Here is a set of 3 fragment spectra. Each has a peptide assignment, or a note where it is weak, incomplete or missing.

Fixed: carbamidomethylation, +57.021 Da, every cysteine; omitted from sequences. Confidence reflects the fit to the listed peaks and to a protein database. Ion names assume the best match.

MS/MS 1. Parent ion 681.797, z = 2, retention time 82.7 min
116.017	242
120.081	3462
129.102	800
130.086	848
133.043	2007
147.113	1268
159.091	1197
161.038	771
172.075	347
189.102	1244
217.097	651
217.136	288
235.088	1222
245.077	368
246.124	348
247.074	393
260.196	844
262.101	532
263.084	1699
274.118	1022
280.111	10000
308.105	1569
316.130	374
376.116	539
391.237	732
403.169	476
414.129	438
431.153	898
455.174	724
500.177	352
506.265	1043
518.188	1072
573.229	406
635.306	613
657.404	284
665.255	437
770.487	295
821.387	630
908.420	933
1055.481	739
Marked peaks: 120.081 imm. F; 129.102 y1-H2O; 130.086 y1-NH3; 133.043 a1; 147.113 y1; 159.091 imm. W; 245.077 internal ED; 246.124 internal SW-CO; 247.074 internal DM; 260.196 y2; 274.118 internal SW; 280.111 a2; 308.105 b2; 316.130 internal WE; 376.116 internal EDM; 391.237 y3; 431.153 internal WED; 455.174 b3; 506.265 y4; 518.188 internal SWED; 635.306 y5; 821.387 y6; 908.420 y7; 1055.481 y8
Proposed peptide: CFFSWEDMIK
Posterior probability: 0.99
Elemental formula: C63H87N13O17S2
Matched intensity: 77%
From protein: Serine--glyoxylate aminotransferase (SAMN04488557_3114, A0A1I7NRR5)
Observed mass: 1361.579 Da

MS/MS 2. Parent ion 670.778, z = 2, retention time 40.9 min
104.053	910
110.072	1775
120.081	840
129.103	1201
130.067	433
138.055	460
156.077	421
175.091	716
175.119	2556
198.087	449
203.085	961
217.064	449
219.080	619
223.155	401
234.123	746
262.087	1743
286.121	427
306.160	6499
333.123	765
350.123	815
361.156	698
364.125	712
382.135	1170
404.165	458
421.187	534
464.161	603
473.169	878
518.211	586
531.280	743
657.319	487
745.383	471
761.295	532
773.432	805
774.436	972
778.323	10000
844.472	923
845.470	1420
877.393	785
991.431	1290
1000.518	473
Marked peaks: 104.053 imm. M; 175.091 a2; 175.119 y1; 203.085 b2; 219.080 internal AM[Oxidation]; 262.087 internal M[Oxidation]N; 286.121 b3-CH4SO; 306.160 y2; 333.123 internal AM[Oxidation]N; 350.123 b3; 361.156 internal M[Oxidation]NV; 421.187 y3; 464.161 b4; 473.169 internal PMED; 761.295 y6-NH3; 778.323 y6; 877.393 y7; 991.431 y8
Proposed peptide: MAM[Oxidation]NVPMEDMR
Posterior probability: 0.55
Competing matches: M[Oxidation]AMNVPMEDMR (prob. 0.40)
Positional isomers that this scan does not fully resolve.
From protein: Serine--glyoxylate aminotransferase (SAMN04488557_3114, A0A1I7NRR5)
Observed mass: 1339.541 Da

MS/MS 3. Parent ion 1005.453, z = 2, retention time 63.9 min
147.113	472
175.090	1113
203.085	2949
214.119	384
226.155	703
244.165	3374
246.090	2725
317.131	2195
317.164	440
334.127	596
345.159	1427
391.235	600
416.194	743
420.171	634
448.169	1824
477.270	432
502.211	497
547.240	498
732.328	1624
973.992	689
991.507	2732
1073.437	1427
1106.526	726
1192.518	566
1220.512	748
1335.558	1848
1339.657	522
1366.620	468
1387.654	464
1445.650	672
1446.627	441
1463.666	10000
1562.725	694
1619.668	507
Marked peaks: 147.113 y1; 175.090 a2; 203.085 b2; 214.119 internal NV; 226.155 y2-H2O; 244.165 y2; 246.090 internal MN; 317.131 internal AMN; 334.127 b3; 345.159 internal MNV; 391.235 y3; 416.194 internal AMNV; 420.171 a4; 448.169 b4; 547.240 b5; 732.328 y12++; 991.507 y8; 1106.526 y9; 1366.620 y11; 1445.650 y12-H2O; 1446.627 y12-NH3; 1463.666 y12; 1562.725 y13; 1619.668 b14
Proposed peptide: MAMNVPMEDMRSPEFPK
Posterior probability: 0.99
Elemental formula: C85H136N22O26S4
Matched intensity: 83%
From protein: Serine--glyoxylate aminotransferase (SAMN04488557_3114, A0A1I7NRR5)
Observed mass: 2008.891 Da

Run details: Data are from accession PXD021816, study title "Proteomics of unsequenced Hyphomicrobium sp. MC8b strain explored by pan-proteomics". The analysed material came from Hyphomicrobium sp. MC8b. Enzyme used for proteolysis: trypsin. Mass spectrometer: Q Exactive HF.